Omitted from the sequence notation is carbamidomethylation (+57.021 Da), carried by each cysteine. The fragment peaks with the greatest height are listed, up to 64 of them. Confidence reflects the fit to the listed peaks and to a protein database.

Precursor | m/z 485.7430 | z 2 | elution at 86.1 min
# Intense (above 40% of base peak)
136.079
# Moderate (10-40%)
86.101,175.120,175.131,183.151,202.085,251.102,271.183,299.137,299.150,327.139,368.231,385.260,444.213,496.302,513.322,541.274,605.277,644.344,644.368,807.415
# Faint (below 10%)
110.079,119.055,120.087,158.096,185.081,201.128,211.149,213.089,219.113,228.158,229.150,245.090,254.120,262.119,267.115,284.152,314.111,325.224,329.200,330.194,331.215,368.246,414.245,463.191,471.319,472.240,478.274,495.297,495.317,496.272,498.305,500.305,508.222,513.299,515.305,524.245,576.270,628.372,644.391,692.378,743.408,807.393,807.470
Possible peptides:
#1 YYMQPLR: 98%
Molecular formula: C45H67N11O11S | Calculated monoisotopic mass: 969.4742 Da | Precursor error: -2.9 ppm | Intensity explained: 40% | Bond coverage: 5 of 6 | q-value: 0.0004 | Protein match: Probable L-asparaginase (ansA, O25424) | Protein positions: 195-201 | Protein's organism: Helicobacter pylori | Neutral mass: 969.471 Da
Identified fragments:
136.079,Y immonium
644.344,y5
299.137,a2
385.260,y3
807.415,y6
368.231,y3-NH3
175.120,y1
327.139,b2
496.302,y4-NH3
513.322,y4
271.183,y2-NH3
158.096,y1-NH3

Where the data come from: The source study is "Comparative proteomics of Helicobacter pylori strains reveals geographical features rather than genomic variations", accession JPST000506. Experimental condition: organism: Helicobacter pylori. Protein digestion was performed with trypsin.